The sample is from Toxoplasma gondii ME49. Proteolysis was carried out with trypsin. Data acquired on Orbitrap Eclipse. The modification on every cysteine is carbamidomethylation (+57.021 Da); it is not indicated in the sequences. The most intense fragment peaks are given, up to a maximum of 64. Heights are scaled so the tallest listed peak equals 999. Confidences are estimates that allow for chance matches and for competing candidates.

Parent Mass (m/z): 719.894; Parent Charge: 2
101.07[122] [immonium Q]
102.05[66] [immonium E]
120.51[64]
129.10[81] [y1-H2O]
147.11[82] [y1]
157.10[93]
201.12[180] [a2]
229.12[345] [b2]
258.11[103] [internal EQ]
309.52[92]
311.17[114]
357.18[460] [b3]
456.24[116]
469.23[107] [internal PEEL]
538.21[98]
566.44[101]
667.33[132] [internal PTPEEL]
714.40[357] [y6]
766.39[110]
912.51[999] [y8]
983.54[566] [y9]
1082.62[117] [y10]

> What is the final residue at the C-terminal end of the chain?
It is lysine (K).

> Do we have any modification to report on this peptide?
No modifications to list.

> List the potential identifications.
VEQVAPTPEELVK (high)